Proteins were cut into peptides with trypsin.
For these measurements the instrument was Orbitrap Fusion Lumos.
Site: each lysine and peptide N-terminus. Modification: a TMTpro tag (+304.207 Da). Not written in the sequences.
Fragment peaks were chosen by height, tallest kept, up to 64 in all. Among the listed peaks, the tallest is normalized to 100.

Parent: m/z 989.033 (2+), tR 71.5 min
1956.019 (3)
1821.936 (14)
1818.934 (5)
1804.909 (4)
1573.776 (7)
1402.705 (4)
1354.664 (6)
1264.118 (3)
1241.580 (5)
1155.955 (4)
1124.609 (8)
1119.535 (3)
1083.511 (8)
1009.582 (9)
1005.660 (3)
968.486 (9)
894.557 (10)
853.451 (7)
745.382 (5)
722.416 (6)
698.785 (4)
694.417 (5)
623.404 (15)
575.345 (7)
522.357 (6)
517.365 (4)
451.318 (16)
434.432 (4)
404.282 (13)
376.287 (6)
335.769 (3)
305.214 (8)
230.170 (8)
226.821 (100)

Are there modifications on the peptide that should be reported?
No reportable modification.

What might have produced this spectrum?
  VGNFMDDSAITAK - high, 99%

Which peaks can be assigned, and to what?
451.318	y1
623.404	y3
404.282	b1
894.557	y6
968.486	b6
1009.582	y7
1124.609	y8
305.214	whole tag
1083.511	b7
1573.776	y12
853.451	b5
575.345	b3
1354.664	b10
376.287	a1
522.357	y2
722.416	b4
1241.580	b9
694.417	a4
1402.705	y10